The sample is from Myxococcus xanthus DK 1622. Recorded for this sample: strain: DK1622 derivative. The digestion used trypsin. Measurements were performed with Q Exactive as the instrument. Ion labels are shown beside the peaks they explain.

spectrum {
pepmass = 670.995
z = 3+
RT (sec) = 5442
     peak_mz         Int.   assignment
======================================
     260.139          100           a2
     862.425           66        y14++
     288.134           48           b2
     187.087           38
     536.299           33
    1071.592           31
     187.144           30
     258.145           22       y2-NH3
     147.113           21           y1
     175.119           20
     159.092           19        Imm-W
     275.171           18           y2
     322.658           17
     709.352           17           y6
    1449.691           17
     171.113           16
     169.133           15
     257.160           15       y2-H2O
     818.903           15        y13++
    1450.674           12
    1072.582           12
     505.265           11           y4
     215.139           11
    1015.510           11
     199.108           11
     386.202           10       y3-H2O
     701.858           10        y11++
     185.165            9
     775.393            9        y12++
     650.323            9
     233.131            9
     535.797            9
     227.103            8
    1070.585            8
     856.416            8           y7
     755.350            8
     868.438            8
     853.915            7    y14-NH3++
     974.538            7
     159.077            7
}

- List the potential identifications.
  * TWSSFYNRIFGFTEQK (0.99)

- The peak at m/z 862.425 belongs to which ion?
  That's y14++ at m/z 862.425, in other words the last 14 residues (SSFYNRIFGFTEQK), charge 2+.

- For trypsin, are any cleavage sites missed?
  Cleavage did not occur after R8; the total is 1.

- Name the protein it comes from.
  4-hydroxyphenylpyruvate dioxygenase (hppD, Q1D8M0), residues 175 to 190.